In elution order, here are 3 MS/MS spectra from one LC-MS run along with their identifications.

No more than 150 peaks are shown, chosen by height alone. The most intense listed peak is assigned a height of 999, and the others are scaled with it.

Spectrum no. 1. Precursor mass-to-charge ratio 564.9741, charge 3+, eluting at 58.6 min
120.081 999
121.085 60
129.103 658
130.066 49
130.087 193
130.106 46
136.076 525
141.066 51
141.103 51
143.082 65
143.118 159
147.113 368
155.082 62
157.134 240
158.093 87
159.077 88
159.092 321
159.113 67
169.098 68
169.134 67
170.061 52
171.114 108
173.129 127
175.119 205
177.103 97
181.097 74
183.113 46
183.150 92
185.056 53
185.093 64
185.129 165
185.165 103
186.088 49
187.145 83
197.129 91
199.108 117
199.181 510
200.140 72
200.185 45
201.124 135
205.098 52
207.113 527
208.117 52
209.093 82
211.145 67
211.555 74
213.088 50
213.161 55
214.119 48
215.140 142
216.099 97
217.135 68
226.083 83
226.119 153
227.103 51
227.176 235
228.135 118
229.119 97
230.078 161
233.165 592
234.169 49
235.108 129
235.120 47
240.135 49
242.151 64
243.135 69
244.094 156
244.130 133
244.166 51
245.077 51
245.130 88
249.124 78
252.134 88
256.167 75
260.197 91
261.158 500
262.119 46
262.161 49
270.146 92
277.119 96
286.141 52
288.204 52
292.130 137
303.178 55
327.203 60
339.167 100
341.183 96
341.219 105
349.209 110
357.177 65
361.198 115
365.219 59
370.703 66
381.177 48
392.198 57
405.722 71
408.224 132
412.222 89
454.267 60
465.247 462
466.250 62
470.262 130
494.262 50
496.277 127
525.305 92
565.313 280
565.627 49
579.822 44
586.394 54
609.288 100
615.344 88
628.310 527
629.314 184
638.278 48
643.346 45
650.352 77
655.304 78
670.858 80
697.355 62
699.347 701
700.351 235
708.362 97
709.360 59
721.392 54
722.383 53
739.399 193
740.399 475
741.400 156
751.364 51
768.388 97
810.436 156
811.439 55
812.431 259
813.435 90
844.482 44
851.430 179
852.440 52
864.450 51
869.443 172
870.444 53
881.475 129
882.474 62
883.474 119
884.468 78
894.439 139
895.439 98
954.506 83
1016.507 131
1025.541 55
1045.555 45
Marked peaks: 147.113 is y1; 261.158 is y2; 408.224 is y3; 465.247 is y4; 628.310 is y5; 699.347 is y6; 812.431 is y7; 883.474 is y8; 954.506 is y9; 1025.541 is y10; 227.176 is b2; 341.219 is b3; 470.262 is b4; 739.399 is b7; 810.436 is b8; 881.475 is b9; 129.103 is y1-H2O; 130.087 is y1-NH3; 244.130 is y2-NH3; 650.352 is b6-H2O; 721.392 is b7-H2O; 864.450 is b9-NH3; 199.181 is a2; 143.082 is AA internal; 157.134 is AL-CO internal; 171.114 is PT-CO internal; 177.103 is GF-CO internal; 181.097 is PT-H2O internal; 185.129 is AL internal; 199.108 is PT internal; 200.140 is IN-CO internal; 205.098 is GF internal; 207.113 is AY-CO internal; 209.093 is EP-H2O internal; 214.119 is AAA internal; 216.099 is NE-CO internal; 226.083 is NE-H2O internal; 227.103 is EP internal; 228.135 is IN internal; 235.108 is AY internal; 244.094 is NE internal; 252.134 is PTA-H2O internal; 256.167 is AAL internal; 262.119 is FN internal; 270.146 is PTA internal; 292.130 is AYG internal; 327.203 is AAAL internal; 339.167 is INE-H2O internal; 341.183 is PTAA internal; 357.177 is INE internal; 412.222 is PTAAA internal; 525.305 is PTAAAL internal; 120.081 is imm. F; 136.076 is imm. Y; 121.085 is imm. F isotope; 130.106 is y1-H2O isotope; 200.185 is a2 isotope; 208.117 is AY-CO internal isotope; 262.161 is y2 isotope; 466.250 is y4 isotope; 629.314 is y5 isotope; 700.351 is y6 isotope; 811.439 is b8 isotope; 813.435 is y7 isotope; 882.474 is b9 isotope
Proposed sequence: IINEPTAAALAYGFNK, 99%
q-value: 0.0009; Observed mass: 1691.900 Da

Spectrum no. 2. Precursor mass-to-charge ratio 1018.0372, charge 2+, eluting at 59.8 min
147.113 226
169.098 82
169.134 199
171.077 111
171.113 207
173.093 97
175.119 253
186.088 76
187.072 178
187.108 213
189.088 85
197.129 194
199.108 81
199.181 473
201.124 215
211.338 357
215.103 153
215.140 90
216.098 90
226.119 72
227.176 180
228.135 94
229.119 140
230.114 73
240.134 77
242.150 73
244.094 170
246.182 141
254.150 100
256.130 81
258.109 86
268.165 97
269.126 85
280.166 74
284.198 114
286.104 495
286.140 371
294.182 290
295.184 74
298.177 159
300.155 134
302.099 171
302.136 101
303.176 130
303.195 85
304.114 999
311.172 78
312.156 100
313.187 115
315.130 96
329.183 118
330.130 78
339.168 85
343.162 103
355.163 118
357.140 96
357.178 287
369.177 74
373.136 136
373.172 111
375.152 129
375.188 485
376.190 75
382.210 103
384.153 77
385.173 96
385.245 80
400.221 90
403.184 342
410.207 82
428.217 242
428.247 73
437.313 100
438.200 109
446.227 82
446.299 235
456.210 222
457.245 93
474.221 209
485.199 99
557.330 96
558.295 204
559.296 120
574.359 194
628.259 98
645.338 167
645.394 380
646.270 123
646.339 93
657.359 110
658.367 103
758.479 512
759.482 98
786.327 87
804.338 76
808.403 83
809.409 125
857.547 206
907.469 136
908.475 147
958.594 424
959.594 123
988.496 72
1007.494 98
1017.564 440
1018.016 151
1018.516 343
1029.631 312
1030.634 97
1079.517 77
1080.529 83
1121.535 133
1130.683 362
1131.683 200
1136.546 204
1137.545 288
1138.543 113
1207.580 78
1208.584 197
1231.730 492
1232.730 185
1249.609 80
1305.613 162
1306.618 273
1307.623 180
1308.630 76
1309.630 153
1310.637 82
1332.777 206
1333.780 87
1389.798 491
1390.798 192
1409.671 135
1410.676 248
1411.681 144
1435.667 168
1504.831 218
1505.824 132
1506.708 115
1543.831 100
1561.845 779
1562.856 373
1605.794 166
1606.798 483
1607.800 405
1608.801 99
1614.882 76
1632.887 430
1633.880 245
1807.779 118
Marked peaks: 147.113 is y1; 246.182 is y2; 446.299 is y4; 574.359 is y5; 645.394 is y6; 758.479 is y7; 857.547 is y8; 958.594 is y9; 1029.631 is y10; 1130.683 is y11; 1231.730 is y12; 1332.777 is y13; 1389.798 is y14; 1504.831 is y15; 1561.845 is y16; 1632.887 is y17; 189.088 is b2; 304.114 is b3; 403.184 is b4; 474.221 is b5; 646.270 is b7; 804.338 is b9; 557.330 is y5-NH3; 1543.831 is y16-H2O; 1614.882 is y17-H2O; 171.077 is b2-H2O; 286.104 is b3-H2O; 385.173 is b4-H2O; 456.210 is b5-H2O; 628.259 is b7-H2O; 786.327 is b9-H2O; 375.188 is a4; 446.227 is a5; 171.113 is VA internal; 173.093 is TA internal; 187.108 is DV-CO internal; 201.124 is TV internal; 215.103 is DV internal; 216.098 is QS internal; 228.135 is VAG internal; 244.094 is AGD internal; 284.198 is VLA internal; 286.140 is DVA internal; 302.136 is SDV internal; 311.172 is QSI-H2O internal; 313.187 is LAQ internal; 329.183 is QSI internal; 343.162 is DVAG internal; 373.172 is SDVA internal; 375.152 is DGTT internal; 385.245 is ATVL internal; 400.221 is LAQS internal; 376.190 is a4 isotope; 759.482 is y7 isotope; 959.594 is y9 isotope; 1030.634 is y10 isotope; 1131.683 is y11 isotope; 1232.730 is y12 isotope; 1333.780 is y13 isotope; 1390.798 is y14 isotope; 1505.824 is y15 isotope; 1562.856 is y16 isotope; 1633.880 is y17 isotope
Proposed sequence: TSDVAGDGTTTATVLAQSIVK, 99%
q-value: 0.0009; Observed mass: 2034.060 Da

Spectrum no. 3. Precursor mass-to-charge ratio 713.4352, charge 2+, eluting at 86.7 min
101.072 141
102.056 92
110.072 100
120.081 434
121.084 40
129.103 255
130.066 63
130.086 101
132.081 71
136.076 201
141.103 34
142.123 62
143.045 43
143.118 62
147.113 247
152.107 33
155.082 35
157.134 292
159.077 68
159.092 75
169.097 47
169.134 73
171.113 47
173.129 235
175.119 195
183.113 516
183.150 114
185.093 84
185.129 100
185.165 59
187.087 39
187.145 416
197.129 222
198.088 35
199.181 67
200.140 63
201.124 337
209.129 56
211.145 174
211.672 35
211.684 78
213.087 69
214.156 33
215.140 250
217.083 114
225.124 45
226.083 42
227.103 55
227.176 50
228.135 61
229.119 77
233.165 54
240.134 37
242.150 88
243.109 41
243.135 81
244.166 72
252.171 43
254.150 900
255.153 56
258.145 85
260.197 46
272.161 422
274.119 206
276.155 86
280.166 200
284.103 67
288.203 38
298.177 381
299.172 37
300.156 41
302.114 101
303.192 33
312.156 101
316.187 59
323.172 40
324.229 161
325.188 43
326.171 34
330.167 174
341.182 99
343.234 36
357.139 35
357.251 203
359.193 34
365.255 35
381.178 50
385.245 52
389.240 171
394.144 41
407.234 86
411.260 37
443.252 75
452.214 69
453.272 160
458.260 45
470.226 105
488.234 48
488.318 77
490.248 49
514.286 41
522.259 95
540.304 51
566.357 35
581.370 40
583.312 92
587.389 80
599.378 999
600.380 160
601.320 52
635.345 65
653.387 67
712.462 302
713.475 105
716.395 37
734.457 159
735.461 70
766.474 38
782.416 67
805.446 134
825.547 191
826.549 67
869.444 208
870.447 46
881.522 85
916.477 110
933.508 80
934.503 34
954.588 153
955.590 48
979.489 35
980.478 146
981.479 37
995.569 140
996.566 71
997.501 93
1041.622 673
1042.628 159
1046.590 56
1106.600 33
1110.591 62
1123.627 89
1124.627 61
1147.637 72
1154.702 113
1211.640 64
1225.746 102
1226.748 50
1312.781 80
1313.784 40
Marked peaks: 147.113 is y1; 276.155 is y2; 389.240 is y3; 599.378 is y5; 825.547 is y7; 954.588 is y8; 1041.622 is y9; 1154.702 is y10; 1225.746 is y11; 1312.781 is y12; 201.124 is b2; 272.161 is b3; 385.245 is b4; 601.320 is b6; 129.103 is y1-H2O; 130.086 is y1-NH3; 258.145 is y2-H2O; 581.370 is y5-H2O; 183.113 is b2-H2O; 254.150 is b3-H2O; 583.312 is b6-H2O; 173.129 is a2; 244.166 is a3; 357.251 is a4; 312.156 is ISE-H2O internal; 324.229 is ILP internal; 330.167 is ISE internal; 359.193 is SAIS internal; 443.252 is ISEI internal; 453.272 is EILP internal; 102.056 is imm. E; 255.153 is b3-H2O isotope; 600.380 is y5 isotope; 826.549 is y7 isotope; 955.590 is y8 isotope; 1042.628 is y9 isotope; 1226.748 is y11 isotope; 1313.784 is y12 isotope
Proposed sequence: ISAISEILPLLEK, 99%
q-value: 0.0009; Observed mass: 1424.856 Da

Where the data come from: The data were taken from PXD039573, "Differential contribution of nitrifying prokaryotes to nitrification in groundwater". Conditions of this sample: material: groundwater filter biomass (0.2 µm); setting: karstic carbonate rock aquifer groundwater; extract: phenol-chloroform protein extract, in-gel tryptic digest. Proteolysis was carried out with trypsin. Which instrument and fragmentation? Q Exactive HF and HCD.